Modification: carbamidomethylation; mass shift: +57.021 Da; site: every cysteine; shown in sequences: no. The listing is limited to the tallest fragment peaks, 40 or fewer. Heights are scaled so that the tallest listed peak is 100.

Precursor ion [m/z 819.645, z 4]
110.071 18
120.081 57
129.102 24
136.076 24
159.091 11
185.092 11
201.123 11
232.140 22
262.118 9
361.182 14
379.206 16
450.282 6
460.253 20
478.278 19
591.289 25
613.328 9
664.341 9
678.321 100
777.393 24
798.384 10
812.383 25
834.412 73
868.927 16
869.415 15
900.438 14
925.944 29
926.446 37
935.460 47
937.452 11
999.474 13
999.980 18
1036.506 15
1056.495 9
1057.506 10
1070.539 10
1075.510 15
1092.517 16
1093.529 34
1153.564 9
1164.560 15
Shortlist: {"LGAHVGEGTTVMHEGFINFNAGTTGVSMVEGR": 0.99}
Chemical formula: C140H219N41O46S2
Explained intensity: 84%
Protein's organism: Vibrio cholerae
Residues whose order the peaks leave open: L1-H4, G6-E7, G8-M12, H13-G15, G31-R32
Peak identities:
678.32	y6
834.41	y8
120.08	immonium F
935.46	y9
926.45	b18^2+ isotope
1093.53	y11
925.94	b18^2+
591.29	y5
812.38	b16^2+
777.39	y7
232.14	y2
460.25	y4
478.28	b5
110.07	immonium H
999.98	b19^2+ isotope
379.21	b4
868.93	b17^2+
1092.52	precursor^3+
1075.51	y11-H2O
1164.56	y12
1036.51	y10
361.18	y3
900.44	y17^2+
999.47	b19^2+
201.12	int TV
262.12	int NF
1056.50	b20^2+
664.34	b7
1153.56	b12
450.28	a5

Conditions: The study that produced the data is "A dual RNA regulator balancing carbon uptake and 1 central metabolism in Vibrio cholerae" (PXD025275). The sample was obtained from Vibrio cholerae O1 biovar El Tor str. N16961. The protease used was trypsin. Spectra were acquired by HCD fragmentation; the instrument was Q Exactive Plus.